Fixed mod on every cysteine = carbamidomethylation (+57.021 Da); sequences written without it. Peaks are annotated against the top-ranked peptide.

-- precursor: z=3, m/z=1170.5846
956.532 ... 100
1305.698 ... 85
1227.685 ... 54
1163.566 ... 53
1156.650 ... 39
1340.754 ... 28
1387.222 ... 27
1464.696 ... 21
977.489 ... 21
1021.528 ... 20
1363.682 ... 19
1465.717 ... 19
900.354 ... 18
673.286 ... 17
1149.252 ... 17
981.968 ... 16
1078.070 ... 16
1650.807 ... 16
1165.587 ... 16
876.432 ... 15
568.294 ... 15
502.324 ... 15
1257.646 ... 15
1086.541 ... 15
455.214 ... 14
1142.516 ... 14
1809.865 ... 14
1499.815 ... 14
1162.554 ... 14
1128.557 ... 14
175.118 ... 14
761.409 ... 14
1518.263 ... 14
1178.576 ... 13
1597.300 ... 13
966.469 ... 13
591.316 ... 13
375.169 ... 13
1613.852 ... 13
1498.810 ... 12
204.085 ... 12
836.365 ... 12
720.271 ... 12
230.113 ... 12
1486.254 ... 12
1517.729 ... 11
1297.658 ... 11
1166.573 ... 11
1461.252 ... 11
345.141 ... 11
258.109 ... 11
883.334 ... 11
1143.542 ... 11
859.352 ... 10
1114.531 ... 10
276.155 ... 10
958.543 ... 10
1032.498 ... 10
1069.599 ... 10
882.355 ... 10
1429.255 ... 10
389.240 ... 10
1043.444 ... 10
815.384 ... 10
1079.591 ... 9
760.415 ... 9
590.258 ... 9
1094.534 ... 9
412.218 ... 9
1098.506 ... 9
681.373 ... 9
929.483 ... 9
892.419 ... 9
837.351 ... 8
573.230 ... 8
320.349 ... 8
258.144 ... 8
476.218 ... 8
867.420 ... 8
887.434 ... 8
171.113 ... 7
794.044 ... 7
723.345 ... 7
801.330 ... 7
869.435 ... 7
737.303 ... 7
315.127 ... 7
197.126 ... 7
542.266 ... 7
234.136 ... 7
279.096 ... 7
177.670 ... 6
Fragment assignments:
y8: 956.53
y25(2+): 1305.70
y11: 1227.69
y10: 1156.65
y12: 1340.75
y26(2+): 1387.22
y19(2+): 1021.53
b8: 900.35
prec-CH4SO(3+): 1149.25
y20(2+): 1078.07
int(PVEEL): 568.29
y4: 502.32
int(PVEE): 455.21
y14 iso1: 1499.82
b4: 375.17
y15: 1613.85
y14: 1498.81
b8-CH4SO: 836.37
b7-NH3: 720.27
b8-NH3: 883.33
y2: 276.16
y9: 1069.60
b8-H2O: 882.36
y3: 389.24
y6: 760.42
b6: 590.26
b5-CH4SO: 412.22
b6-NH3: 573.23
y2-H2O: 258.14
b5: 476.22
b2: 171.11
b7: 737.30
int(PV): 197.13
Peptide candidates:
* LGM(ox)GTNM(ox)YPSASLLGQDKDSAIASLPVEELIEK | 0.99
PTMs: oxidation on M3 and oxidation on M7
Chemical formula: C151H249N37O54S2
Calculated monoisotopic mass: 3508.7317 Da
Precursor error: +0.1 ppm
Backbone bonds with an ion: 19 of 32
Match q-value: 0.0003

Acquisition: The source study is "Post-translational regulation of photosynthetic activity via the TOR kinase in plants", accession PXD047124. The sample originates from Nicotiana benthamiana. Conditions of this sample: material: leaf; treatment: biotin labelling; time: 2 h; extract: streptavidin enrichment of biotinylated proteins. For digestion, trypsin was used. The measurements used Q Exactive as the mass spectrometer and HCD for fragmentation.